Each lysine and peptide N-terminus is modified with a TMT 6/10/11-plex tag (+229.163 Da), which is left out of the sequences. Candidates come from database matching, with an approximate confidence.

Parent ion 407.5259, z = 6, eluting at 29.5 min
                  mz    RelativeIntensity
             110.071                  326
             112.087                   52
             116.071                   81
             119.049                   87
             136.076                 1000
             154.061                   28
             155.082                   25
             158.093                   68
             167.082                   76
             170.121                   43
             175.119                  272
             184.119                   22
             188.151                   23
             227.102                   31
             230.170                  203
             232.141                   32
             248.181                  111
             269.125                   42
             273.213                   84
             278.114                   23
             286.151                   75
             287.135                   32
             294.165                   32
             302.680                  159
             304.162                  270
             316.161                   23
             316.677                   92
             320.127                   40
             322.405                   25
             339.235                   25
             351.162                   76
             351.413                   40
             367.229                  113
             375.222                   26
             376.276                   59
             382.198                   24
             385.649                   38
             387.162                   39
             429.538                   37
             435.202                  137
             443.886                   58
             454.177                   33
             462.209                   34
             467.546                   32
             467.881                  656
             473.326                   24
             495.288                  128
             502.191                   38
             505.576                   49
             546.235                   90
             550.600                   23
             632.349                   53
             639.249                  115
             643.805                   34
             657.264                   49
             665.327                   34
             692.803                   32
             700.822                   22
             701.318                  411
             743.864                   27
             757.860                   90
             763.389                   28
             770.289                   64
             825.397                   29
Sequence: HQHMHDRDDLYAEQMER
Match probability: 0.99
Other contenders: none
Formula: C98[13C]4H155N32[15N]O33S2
Intensity explained: 72%
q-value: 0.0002
Order not fixed by the main ion series: H5-D8, Y11-Q14
Interpreted peaks:
mz,ion
110.07,immonium H
112.09,immonium R-NH3
136.08,immonium Y
158.09,y1-NH3
175.12,y1
184.12,b1++
230.17,cleaved tag
286.15,y2-H2O
287.14,y2-NH3
304.16,y2
316.68,b3++
339.24,a1
367.23,b1
382.20,b4++
387.16,internal DRD
429.54,b8+++
435.20,y3
467.88,b9+++
495.29,b2
502.19,internal DRDD
505.58,b10+++
546.24,y4-NH3
632.35,b3
643.81,b8++
692.80,b9-NH3++
701.32,b9++
757.86,b10++
763.39,b4

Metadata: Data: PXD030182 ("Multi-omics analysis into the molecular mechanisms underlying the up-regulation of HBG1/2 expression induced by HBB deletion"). Sample source (organism): Homo sapiens. FASP trypsin digestion, 6-plex TMT labelling, HPLC peptide fractionation, TiO2 phosphopeptide enrichment; nano-LC (EASY-nLC 1000) C18 gradient with formic acid/acetonitrile, Orbitrap Exploris 480, DDA top-15 HCD. Experimental condition: strain: HUDEP2; material: cells; mixed conditions: wild type and HBB knockout. The digestion used trypsin. The data were collected using HCD fragmentation.